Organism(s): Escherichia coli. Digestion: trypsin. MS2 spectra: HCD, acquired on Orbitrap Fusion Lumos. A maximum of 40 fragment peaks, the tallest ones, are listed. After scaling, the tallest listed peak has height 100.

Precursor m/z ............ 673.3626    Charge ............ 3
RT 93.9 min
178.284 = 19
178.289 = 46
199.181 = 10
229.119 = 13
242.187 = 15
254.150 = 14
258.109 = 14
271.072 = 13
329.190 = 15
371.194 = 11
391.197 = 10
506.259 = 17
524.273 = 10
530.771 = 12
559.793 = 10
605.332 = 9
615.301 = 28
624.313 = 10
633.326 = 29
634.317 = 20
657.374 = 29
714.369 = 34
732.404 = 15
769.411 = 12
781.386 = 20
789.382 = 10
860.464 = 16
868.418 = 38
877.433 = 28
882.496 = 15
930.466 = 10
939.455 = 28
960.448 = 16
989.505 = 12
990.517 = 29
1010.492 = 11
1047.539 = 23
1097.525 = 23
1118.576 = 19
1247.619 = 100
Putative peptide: IINELEGIFEGAGW[Oxidation]NVIK [0.30]; other [0.70]
Precursor neutral mass: 2017.066 Da
What each peak is:
y6 732.40
y8 860.46
y9 989.51
b7 769.41
b8 882.50
y2-H2O 242.19
y10-H2O 1118.58
a2 199.18